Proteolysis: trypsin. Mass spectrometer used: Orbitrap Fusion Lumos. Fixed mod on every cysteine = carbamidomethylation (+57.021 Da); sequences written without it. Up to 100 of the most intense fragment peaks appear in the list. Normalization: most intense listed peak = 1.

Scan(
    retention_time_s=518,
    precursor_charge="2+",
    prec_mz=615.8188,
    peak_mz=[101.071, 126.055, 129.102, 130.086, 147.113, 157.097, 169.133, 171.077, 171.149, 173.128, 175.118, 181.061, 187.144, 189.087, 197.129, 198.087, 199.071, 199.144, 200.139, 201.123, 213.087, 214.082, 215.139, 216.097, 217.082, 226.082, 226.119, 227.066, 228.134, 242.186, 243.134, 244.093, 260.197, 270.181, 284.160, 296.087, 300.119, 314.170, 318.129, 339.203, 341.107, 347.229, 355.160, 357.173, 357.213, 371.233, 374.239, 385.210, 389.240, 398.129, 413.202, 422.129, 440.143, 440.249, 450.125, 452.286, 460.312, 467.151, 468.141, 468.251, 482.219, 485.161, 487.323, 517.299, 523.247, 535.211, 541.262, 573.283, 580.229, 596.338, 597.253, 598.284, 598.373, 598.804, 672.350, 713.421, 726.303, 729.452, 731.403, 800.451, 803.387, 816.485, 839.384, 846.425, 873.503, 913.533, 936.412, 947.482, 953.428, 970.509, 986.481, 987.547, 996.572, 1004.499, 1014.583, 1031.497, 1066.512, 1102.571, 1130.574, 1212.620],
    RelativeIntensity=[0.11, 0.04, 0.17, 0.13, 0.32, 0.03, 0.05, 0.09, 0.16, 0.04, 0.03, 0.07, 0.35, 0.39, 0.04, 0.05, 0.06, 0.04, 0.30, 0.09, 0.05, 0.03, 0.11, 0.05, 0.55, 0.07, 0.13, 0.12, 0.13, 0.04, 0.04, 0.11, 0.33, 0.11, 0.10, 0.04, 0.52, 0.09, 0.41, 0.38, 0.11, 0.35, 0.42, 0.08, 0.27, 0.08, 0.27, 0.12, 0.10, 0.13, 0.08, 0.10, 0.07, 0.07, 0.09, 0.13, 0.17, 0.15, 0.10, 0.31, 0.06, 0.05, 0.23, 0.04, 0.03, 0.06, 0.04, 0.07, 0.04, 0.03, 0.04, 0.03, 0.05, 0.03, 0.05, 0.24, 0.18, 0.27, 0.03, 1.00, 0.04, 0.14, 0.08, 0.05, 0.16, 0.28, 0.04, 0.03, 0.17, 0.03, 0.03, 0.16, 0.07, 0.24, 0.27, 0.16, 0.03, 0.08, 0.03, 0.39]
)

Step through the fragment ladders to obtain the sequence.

A precursor at m/z 615.8188 with charge 2+ means a neutral mass of 1229.623 Da.

Here is the y series, read from the C-terminus and starting from water plus a proton (19.018):
y1 147.113: +128.095 = K
y2 260.197: +113.084 = L/I
y3 374.239: +114.042 = N
y4 487.323: +113.084 = L/I
y6 729.452: +242.129 = a mass that would fit E + L/I, or K + N
y7 816.485: +87.033 = S
y8 873.503: +57.018 = G
y9 987.547: +114.044 = N
y10 1102.571: +115.024 = D
Beyond the last y ion, up to the whole peptide (MH+): 128.06 = Q

Result: QDNGS[gap 242.129]LNLK, incomplete where a mass is shown. Read L as L or I.

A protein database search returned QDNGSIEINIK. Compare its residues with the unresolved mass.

- IE: calculated 242.127, observed 242.129
Whole peptide: calculated 1229.625 Da, measured 1229.623.

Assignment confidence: 99%
Annotated peaks: 101.071 [a1]; 129.102 [y1-H2O]; 130.086 [y1-NH3]; 147.113 [y1]; 216.097 [a2]; 226.082 [b2-H2O]; 227.066 [b2-NH3]; 242.186 [y2-H2O]; 244.093 [b2]; 260.197 [y2]; 341.107 [b3-NH3]; 357.173 [int(EIN)]; 357.213 [y3-NH3]; 374.239 [y3]; 398.129 [b4-NH3]; 485.161 [b5-NH3]; 487.323 [y4]; 726.303 [b7-H2O]; 729.452 [y6]; 816.485 [y7]; 839.384 [b8-H2O]; 873.503 [y8]; 953.428 [b9-H2O]; 987.547 [y9]; 1066.512 [b10-H2O]; 1102.571 [y10]